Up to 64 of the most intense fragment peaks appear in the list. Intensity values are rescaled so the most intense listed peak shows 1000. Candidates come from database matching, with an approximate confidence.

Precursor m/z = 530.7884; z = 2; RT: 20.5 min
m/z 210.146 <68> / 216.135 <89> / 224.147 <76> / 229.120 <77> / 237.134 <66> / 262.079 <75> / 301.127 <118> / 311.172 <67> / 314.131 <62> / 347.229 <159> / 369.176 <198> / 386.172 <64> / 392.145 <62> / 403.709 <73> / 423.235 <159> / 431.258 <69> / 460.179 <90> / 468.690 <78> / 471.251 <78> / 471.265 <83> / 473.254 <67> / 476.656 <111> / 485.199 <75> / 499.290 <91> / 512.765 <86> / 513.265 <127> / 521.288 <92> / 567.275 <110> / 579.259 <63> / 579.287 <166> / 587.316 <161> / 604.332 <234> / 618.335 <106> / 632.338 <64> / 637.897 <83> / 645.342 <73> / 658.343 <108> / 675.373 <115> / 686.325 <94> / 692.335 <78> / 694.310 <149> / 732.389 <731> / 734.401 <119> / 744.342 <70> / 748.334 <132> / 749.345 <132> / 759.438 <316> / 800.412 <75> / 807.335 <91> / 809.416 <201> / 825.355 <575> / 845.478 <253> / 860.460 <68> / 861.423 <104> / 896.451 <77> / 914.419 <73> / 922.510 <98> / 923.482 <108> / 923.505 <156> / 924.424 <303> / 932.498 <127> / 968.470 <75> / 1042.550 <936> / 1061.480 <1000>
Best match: QSIGAQELSK - confident, 99%
Molecular formula: C44H77N13O17 | Monoisotopic mass: 1059.5560 Da | Precursor mass error: +5.8 ppm | Explained intensity: 25% | Backbone bonds with an ion: 6 of 9 | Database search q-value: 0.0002 | Protein: TonB-dependent receptor (Fjoh_0545, A5FMJ2) | Position in protein: 138-147 | Taxon: Flavobacterium johnsoniae | Neutral mass: 1059.562 Da | Order not fixed by the main ion series: Q6-E7, L8-K10
Annotation: [(732.389, "y7"), (845.478, "y8"), (604.332, "y5"), (809.416, "b8-H2O"), (369.176, "b4-NH3"), (347.229, "y3"), (423.235, "y8^2+"), (932.498, "y9"), (675.373, "y6"), (658.343, "y6-NH3"), (216.135, "y2-H2O"), (896.451, "b9-H2O"), (311.172, "b3-H2O")]

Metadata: The analysed material came from Flavobacterium johnsoniae. Sample conditions: medium: CYE medium. The digest was prepared with trypsin. Instrument = timsTOF Pro.